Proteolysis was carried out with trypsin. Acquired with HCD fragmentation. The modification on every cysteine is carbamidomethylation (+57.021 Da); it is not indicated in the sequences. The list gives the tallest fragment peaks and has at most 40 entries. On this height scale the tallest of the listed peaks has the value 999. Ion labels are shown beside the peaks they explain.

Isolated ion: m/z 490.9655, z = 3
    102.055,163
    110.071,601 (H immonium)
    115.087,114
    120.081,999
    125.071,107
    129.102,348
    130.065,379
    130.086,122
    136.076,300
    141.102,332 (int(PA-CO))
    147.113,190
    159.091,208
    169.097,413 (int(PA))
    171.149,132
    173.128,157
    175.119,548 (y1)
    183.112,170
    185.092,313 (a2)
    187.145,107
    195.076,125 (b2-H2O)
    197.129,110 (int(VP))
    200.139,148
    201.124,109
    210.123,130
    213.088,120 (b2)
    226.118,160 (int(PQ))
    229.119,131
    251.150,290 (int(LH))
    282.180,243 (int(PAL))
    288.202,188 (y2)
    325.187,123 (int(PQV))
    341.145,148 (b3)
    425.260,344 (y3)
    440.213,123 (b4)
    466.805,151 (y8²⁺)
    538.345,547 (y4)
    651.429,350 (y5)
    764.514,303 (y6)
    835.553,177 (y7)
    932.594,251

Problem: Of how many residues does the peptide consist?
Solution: It has 13 residues.

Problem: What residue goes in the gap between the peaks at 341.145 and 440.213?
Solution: Difference 99.068, in line with valine (V) (residue mass 99.068).

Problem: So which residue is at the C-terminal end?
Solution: Arginine (R)

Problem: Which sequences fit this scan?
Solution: DPQVVPALILHLR, very strong

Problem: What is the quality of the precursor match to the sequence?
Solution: The calculated m/z is 490.9646, so the error is +1.9 ppm.